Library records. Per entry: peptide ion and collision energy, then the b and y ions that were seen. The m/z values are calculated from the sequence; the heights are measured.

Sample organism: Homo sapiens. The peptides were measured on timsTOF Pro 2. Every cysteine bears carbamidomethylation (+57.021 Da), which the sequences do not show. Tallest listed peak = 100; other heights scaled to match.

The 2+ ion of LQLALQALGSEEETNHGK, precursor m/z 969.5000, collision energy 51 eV
242.150	95	b2
341.193	88	y3
355.234	100	b3
426.271	88	b4
455.236	70	y4
539.355	50	b5
556.284	79	y5
667.414	73	b6
685.326	65	y6
738.451	31	b7
814.369	68	y7
851.535	98	b8
908.556	79	b9
943.412	27	y8
1030.444	80	y9
1087.465	31	y10
1200.549	46	y11
1271.586	15	y12
1399.645	55	y13
1512.729	18	y14

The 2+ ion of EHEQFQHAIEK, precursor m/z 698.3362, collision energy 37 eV
267.109	69	b2
276.155	56	y2
389.239	47	y3
396.151	95	b3
460.277	100	y4
524.210	51	b4
597.336	31	y5
671.278	73	b5
725.394	79	y6
799.337	61	b6
872.462	63	y7
936.396	52	b7
1000.521	23	y8
1007.433	51	b8
1120.517	34	b9
1129.564	61	y9

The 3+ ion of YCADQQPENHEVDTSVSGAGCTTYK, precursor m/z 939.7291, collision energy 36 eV
324.101	74	b2
510.165	45	b4
616.285	100	y12^2
638.224	64	b5
729.324	57	y6
766.282	20	b6
793.812	40	b13^2
857.382	69	y8
937.387	97	b16^2
944.414	97	y9
980.903	49	b17^2
1026.452	84	y19^2
1043.483	63	y10
1044.932	18	b19^2
1106.421	17	b9
1212.024	59	y22^2
1231.562	97	y12
1247.543	77	y23^2
1327.558	62	y24^2

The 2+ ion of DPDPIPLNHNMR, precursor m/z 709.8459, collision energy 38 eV
306.159	37	y2
328.114	11	b3
425.167	61	b4
538.251	42	b5
557.261	36	y4
671.304	29	y5
784.388	28	y6
881.441	100	y7
994.525	36	y8
1091.578	41	y9
1206.605	27	y10

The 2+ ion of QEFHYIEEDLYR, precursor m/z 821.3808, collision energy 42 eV
405.177	51	b3
451.266	53	y3
542.236	60	b4
566.293	11	y4
695.336	64	y5
705.299	75	b5
818.383	100	b6
824.378	84	y6
937.463	5	y7
1100.526	61	y8
1237.585	34	y9
1304.579	14	b10